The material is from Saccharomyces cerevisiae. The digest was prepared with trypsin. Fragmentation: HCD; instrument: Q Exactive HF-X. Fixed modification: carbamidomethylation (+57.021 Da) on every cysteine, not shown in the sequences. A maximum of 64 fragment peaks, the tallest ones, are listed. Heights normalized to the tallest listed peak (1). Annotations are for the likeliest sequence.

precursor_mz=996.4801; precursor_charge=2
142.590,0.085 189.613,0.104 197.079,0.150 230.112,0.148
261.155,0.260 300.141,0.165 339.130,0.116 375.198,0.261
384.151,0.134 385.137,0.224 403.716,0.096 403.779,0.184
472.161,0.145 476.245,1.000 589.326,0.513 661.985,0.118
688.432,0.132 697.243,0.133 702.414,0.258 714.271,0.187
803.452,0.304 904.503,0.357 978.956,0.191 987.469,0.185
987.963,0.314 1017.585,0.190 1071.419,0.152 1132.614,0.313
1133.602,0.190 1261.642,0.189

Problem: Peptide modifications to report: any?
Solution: Nope.

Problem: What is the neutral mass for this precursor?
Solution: Subtract 1.00728 from the m/z and multiply the result by 2: 1990.946 Da.

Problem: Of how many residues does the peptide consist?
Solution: It has 18 residues.

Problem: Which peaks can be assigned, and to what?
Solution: 261.155: y2+ +NK, 375.198: y3+ +N, 476.245: y4+ +T, 589.326: y5+ +I, 702.414: y6+ +L, 803.452: y7+ +T, 904.503: y8+ +T, 1017.585: y9+ +I, 1132.614: y10+ +D, 1261.642: y11+ +E, 230.112: b2+ +QT, 384.151: b4-H2O+, 385.137: b4-NH3+, 472.161: b5-NH3+, 714.271: b7-NH3+, 1071.419: b10-NH3+, 987.469: prec-H2O++, 987.963: prec-NH3++

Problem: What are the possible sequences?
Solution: QTGDSNQEDITTLITNNK
Reliability: 0.99

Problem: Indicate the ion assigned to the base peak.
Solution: m/z 476.245 corresponds to y4+, i.e. the last 4 residues (TNNK), charge 1+.